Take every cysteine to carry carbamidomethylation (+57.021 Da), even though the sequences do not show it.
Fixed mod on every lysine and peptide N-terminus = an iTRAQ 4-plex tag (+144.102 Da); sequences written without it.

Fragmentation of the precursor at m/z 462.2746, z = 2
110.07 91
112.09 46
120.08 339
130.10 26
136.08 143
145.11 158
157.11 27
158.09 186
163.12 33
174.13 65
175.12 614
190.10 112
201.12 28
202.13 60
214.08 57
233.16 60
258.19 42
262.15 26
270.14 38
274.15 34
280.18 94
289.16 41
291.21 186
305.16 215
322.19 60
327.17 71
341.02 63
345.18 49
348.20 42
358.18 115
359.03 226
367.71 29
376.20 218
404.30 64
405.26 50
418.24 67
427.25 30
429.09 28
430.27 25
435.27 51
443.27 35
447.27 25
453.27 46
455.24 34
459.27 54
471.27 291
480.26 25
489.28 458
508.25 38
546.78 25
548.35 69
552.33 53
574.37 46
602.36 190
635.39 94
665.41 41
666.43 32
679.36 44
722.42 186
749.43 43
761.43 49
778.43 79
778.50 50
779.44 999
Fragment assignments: y1 (175.12), y2 (322.19), y3 (435.27), y4 (548.35), y5 (635.39), y6 (722.42), b1 (202.13), b2 (289.16), b3 (376.20), b4 (489.28), b5 (602.36), b6 (749.43), y1-H2O (157.11), y1-NH3 (158.09), y2-NH3 (305.16), y3-NH3 (418.24), b3-H2O (358.18), b4-H2O (471.27), a1 (174.13), a3 (348.20), a5 (574.37), parent-H2O(2+) (453.27), int(SL) (201.12), imm R-NH3 (112.09), imm F (120.08), whole tag (145.11)
Suggested sequence: GSSLLFR - 0.99
Molecular formula: C39[13C]3H70N11[15N]O11; Monoisotopic mass: 922.5358 Da; Share of listed intensity explained: 54%; Bond coverage: 6 of 6; Measured neutral mass: 922.535 Da; Order not shown by the fragments: none

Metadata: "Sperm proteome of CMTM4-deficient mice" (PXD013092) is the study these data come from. Biological source: Mus musculus. Experimental condition: material: sperm; itraq mix: Cmtm4 knockout and wild type. Enzyme used for proteolysis: trypsin. MS instrument: Q Exactive.